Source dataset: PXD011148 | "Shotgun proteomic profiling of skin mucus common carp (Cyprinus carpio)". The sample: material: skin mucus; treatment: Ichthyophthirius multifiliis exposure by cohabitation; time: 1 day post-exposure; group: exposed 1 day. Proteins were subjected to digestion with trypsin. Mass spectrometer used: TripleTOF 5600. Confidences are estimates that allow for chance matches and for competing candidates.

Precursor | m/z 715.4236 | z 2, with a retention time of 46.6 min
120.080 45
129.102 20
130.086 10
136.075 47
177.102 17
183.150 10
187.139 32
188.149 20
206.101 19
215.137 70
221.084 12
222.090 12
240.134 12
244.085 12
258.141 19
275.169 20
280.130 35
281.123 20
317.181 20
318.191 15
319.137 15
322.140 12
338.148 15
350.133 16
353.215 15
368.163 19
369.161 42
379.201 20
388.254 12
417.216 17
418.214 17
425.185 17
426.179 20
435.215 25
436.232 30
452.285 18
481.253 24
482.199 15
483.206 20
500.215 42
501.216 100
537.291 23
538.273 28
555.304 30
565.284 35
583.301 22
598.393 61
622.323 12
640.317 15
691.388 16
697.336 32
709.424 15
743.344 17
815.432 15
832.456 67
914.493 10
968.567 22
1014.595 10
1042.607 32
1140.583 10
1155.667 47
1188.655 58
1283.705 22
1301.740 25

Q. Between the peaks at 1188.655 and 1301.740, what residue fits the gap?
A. Observed difference: 113.085. Matching residue: leucine or isoleucine (L/I). Residue mass: 113.084.

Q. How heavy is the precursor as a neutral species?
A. Evaluating 2 × (m/z − 1.00728) gives 1428.833 Da.

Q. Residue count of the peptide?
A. Peptide length = 12 residues.

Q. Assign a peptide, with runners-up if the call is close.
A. KLGYELQPLLQK
Match confidence: confident

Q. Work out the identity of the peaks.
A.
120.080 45 unassigned
129.102 20 y1-H2O
130.086 10 y1-NH3
136.075 47 imm. Y
177.102 17 unassigned
183.150 10 unassigned
187.139 32 unassigned
188.149 20 unassigned
206.101 19 unassigned
215.137 70 unassigned
221.084 12 unassigned
222.090 12 unassigned
240.134 12 unassigned
244.085 12 unassigned
258.141 19 y2-NH3
275.169 20 y2
280.130 35 unassigned
281.123 20 unassigned
317.181 20 unassigned
318.191 15 unassigned
319.137 15 unassigned
322.140 12 unassigned
338.148 15 unassigned
350.133 16 int(GYE)
353.215 15 unassigned
368.163 19 unassigned
369.161 42 unassigned
379.201 20 unassigned
388.254 12 y3
417.216 17 unassigned
418.214 17 unassigned
425.185 17 unassigned
426.179 20 unassigned
435.215 25 unassigned
436.232 30 unassigned
452.285 18 int(LQPL)
481.253 24 unassigned
482.199 15 unassigned
483.206 20 unassigned
500.215 42 unassigned
501.216 100 unassigned
537.291 23 unassigned
538.273 28 unassigned
555.304 30 unassigned
565.284 35 unassigned
583.301 22 unassigned
598.393 61 y5
622.323 12 unassigned
640.317 15 unassigned
691.388 16 unassigned
697.336 32 unassigned
709.424 15 y6-NH3
743.344 17 unassigned
815.432 15 b7-NH3
832.456 67 b7
914.493 10 unassigned
968.567 22 y8
1014.595 10 a9
1042.607 32 b9
1140.583 10 unassigned
1155.667 47 b10
1188.655 58 y10
1283.705 22 unassigned
1301.740 25 y11

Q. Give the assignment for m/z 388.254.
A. At m/z 388.254 the ion is y3, which denotes the last 3 residues (LQK), charge 1+.

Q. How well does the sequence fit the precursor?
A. Calculated m/z: 715.4243; error: -1.0 ppm.

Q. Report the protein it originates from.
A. Zgc:85932 (A0A8C1ZST4), residues 207 to 218; number of other genes with the same peptide: 8.

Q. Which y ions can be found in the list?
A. y2, y3, y5, y8, y10 and y11.